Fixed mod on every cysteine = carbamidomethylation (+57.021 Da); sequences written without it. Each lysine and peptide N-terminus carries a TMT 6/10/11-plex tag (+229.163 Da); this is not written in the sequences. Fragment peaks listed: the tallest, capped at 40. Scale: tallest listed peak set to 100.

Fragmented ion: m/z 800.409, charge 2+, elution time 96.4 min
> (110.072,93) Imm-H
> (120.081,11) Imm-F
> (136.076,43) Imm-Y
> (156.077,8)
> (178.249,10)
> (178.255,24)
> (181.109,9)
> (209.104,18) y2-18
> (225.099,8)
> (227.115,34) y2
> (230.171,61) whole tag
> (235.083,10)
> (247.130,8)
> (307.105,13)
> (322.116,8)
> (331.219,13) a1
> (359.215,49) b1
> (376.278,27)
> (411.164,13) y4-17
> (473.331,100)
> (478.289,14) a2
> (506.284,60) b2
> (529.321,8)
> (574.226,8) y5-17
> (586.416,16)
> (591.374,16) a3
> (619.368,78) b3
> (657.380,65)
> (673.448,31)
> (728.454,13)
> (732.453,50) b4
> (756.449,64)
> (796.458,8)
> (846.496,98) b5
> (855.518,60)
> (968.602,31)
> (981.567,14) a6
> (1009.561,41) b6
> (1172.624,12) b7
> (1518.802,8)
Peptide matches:
1) EFILNYYSNHA: 0.99
Mods: only the fixed ones | Molecular formula: C72[13C]4H107N16[15N]O21 | Monoisotopic mass: 1598.7932 Da | Bonds covered: 8 of 10 | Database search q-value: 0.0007 | Protein match: Transcriptional regulator, LysR family (Dhaf_1115, B8FZV1) | Residues: 291-301 | Species: Desulfitobacterium hafniense | Order taken from the database: S8-N9, H10-A11

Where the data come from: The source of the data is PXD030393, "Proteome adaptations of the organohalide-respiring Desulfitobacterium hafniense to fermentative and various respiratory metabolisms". This one is from Desulfitobacterium hafniense DCB-2. The sample: strain: DCB-2; material: cells; extract: OFF-Gel peptide fraction; fraction: 05. Peptides were produced with trypsin as the protease. Precursors were fragmented using HCD; instrument: Orbitrap Fusion Lumos.